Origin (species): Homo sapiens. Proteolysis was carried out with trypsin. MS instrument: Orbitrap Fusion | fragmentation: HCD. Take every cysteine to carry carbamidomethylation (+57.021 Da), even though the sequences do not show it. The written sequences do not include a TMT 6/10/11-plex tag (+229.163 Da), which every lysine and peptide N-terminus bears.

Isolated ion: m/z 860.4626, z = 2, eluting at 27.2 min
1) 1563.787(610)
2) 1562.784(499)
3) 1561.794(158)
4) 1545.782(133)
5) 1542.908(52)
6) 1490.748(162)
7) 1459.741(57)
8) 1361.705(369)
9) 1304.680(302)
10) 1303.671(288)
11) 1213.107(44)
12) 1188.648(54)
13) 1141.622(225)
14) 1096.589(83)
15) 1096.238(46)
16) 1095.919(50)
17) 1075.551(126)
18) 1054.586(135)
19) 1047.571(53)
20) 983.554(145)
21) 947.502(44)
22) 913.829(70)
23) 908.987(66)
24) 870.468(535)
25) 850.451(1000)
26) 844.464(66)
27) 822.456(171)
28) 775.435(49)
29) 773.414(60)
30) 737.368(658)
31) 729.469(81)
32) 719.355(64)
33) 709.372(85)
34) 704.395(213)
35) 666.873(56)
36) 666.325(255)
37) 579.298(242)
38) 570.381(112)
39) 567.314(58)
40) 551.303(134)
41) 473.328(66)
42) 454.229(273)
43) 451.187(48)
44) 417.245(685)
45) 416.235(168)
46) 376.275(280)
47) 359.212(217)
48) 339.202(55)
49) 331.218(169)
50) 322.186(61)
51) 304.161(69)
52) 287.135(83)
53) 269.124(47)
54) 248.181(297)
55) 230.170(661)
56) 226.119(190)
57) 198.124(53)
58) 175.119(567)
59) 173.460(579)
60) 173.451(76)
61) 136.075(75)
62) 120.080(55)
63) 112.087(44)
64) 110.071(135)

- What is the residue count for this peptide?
  Peptide length = 13 residues.

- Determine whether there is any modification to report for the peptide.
  None to report.

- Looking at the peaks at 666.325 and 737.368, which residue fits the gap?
  The interval measures 71.043 and matches alanine (A), residue mass 71.037.

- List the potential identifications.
  #1 EGYSALPQLDIER [almost certain]

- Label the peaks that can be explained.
  y1: 175.119
y2: 304.161
y3: 417.245
y6: 773.414
y7: 870.468
y8: 983.554
y9: 1054.586
y10: 1141.622
y11: 1304.680
y12: 1361.705
b1: 359.212
b2: 416.235
b3: 579.298
b4: 666.325
b5: 737.368
b6: 850.451
b7: 947.502
b8: 1075.551
b9: 1188.648
b10: 1303.671
b12: 1545.782
y2-NH3: 287.135
b5-H2O: 719.355
a1: 331.218
a3: 551.303
a5: 709.372
a6: 822.456
a8: 1047.571
internal PQ-CO: 198.124
internal PQ: 226.119
internal LPQ: 339.202
internal PQLD: 454.229
internal PQLDI: 567.314
immonium R-NH3: 112.087
immonium Y: 136.075
intact tag: 230.170

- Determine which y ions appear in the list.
  y1, y2, y3, y6, y7, y8, y9, y10, y11 and y12.

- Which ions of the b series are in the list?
  b1, b2, b3, b4, b5, b6, b7, b8, b9, b10 and b12.

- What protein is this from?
  Serine--tRNA ligase, mitochondrial (SARS2, Q9NP81), residues 50 to 62.

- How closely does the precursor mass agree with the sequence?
  Referenced to the computed m/z of 860.4594, the error is +3.7 ppm.